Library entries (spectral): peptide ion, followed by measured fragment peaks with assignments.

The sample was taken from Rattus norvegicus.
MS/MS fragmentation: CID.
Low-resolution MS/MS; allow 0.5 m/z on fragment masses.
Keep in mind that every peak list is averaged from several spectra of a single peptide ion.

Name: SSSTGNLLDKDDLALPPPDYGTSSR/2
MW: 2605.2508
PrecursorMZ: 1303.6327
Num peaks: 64
450.50 11
613.00 17
656.30 21
670.30 142 y(6)
671.30 49 y(6) isotope
771.30 19
786.20 13
804.60 11
857.40 16
858.20 15
875.30 22 b(9)
877.40 16
882.50 12
884.20 35
979.40 64 y(9)
980.60 35
997.30 22
1003.60 17
1058.30 30 y(10)-18
1059.30 16
1076.50 999 y(10)
1077.50 455 y(10) isotope
1078.50 61
1100.50 21 b(11)-18
1118.50 31 b(11)
1119.60 21 b(11) isotope
1168.30 22
1189.50 46 y(11)
1216.20 11
1233.30 18
1234.20 14
1251.00 20 y(24)-18(2+)
1252.10 22
1260.50 42 y(12)
1261.50 14 y(12) isotope
1267.20 17
1271.00 13
1296.10 12
1339.20 14
1346.30 26
1347.30 25
1356.60 17
1373.70 38 y(13)
1374.60 11 y(13) isotope
1417.60 33 b(14)
1418.40 21 b(14) isotope
1488.30 22
1489.80 14
1495.70 13
1512.60 20
1513.60 59 b(15)-17
1514.60 17 b(15)-17 isotope
1530.60 365 b(15)
1531.50 265 b(15) isotope
1532.60 113
1603.90 19
1628.50 18
1630.80 16
1731.90 39 y(16)
1732.90 33 y(16) isotope
1846.50 17
1936.80 45 b(19)
1937.70 20 b(19) isotope
1938.70 16
Match confidence: 99%

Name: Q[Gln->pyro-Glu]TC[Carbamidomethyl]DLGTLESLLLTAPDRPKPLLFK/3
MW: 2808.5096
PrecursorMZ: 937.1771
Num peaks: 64
397.20 60
488.20 251 b(4)
489.10 46 b(4) isotope
500.00 33
601.10 64 b(5)
606.20 50
641.50 65
642.10 35
658.30 37 b(6)
692.20 83 y(12)(2+)
706.80 40
741.20 51
748.80 92 y(13)(2+)
759.30 35 b(7)
775.00 47
805.30 65
854.30 72
855.30 32
860.60 62
861.40 43
862.30 39
866.70 43
884.90 29
887.30 37
901.40 71
902.50 57
905.30 163 y(16)(2+)
906.10 63
907.30 34
910.60 51
911.30 80
915.20 47
916.10 40
916.50 38
919.00 41
919.90 53
921.20 37
924.00 34
925.50 112
926.30 39
969.60 150 y(17)(2+)
970.30 176
971.10 57
998.70 34 y(8)
1026.10 138 y(18)(2+)
1026.80 217
1027.70 52
1076.90 190 y(19)(2+)
1077.80 89
1096.30 288 y(20)-18(2+)
1097.30 137
1105.40 999 y(20)(2+)
1106.30 523
1107.40 32
1118.30 36
1131.60 47
1152.90 41
1161.90 103 y(21)(2+)
1162.80 43
1203.90 37
1210.80 31
1219.10 47
1219.80 61
1220.60 34
Match confidence: 99%

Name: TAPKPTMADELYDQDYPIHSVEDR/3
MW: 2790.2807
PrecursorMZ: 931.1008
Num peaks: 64
477.00 56 y(8)(2+)
558.50 219 y(9)(2+)
559.10 64
605.30 132 y(5)
670.80 89
671.50 146
672.30 59
680.00 60 y(11)(2+)
742.40 147 y(6)
743.40 53 y(6) isotope
753.00 53
799.10 121
836.30 55
860.30 49
868.00 153
869.00 61
874.10 849 y(22)(3+)
875.10 172
877.00 69
878.10 422
879.00 143
894.70 77
895.40 138 b(9)-18
896.70 965
897.70 48
898.10 60
903.60 53
904.60 56
905.60 48
908.30 58
909.30 89
910.00 48
912.30 148
913.40 163 b(9)
914.50 112 b(9) isotope
915.60 53
916.70 99
918.40 62
921.30 51
952.50 194 y(8)
953.50 87 y(8) isotope
1033.10 53 y(17)(2+)
1094.20 91 b(19)(2+)
1115.50 103 y(9)
1116.60 70 y(9) isotope
1165.90 64
1188.70 97 y(20)-18(2+)
1190.00 80
1197.80 999 y(20)(2+)
1198.70 874
1199.10 181
1199.60 68
1251.80 103 b(22)(2+)
1252.60 61
1261.40 67
1262.50 54
1301.30 50
1309.40 112 b(23)(2+)
1310.30 189 y(22)(2+)
1311.30 62
1433.60 72 b(13)
1434.70 54 b(13) isotope
1676.60 64
1677.60 57
Match confidence: 99%

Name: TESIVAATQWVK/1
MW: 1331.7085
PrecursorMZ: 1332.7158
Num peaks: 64
542.40 78 y(4)-18
543.40 125
560.40 145 y(4)
583.50 85
636.30 98
639.50 76
653.20 82
654.30 144 b(7)-18
657.40 75
661.50 377 y(5)
662.50 102 y(5) isotope
732.40 254 y(6)
733.40 91 y(6) isotope
737.40 133
738.50 93
755.40 117 b(8)-18
803.50 384 y(7)
804.50 128 y(7) isotope
839.40 248
840.40 123
857.40 81
865.40 92
869.40 80
883.40 165 b(9)-18
884.40 93 b(9)-18 isotope
902.50 219 y(8)
903.50 83 y(8) isotope
938.40 99
956.50 81
1051.40 192
1052.40 157
1069.40 376 b(10)-18
1070.50 194 b(10)-18 isotope
1087.40 370 b(10)
1088.50 131 b(10) isotope
1102.50 394 y(10)
1103.60 182 y(10) isotope
1150.30 135
1151.40 108
1168.50 286 b(11)-18
1169.40 165 b(11)-18 isotope
1186.40 223
1187.40 141
1270.50 100
1276.50 92
1288.50 446
1289.60 299
1290.90 117
1296.60 109
1297.60 131
1298.70 95
1299.80 109
1300.80 112
1301.70 123
1304.00 96
1306.20 87
1308.30 112
1309.20 154
1310.50 137
1312.30 196
1313.30 293
1314.60 999 precursor-18
1315.60 757
1316.70 254
Match confidence: 99%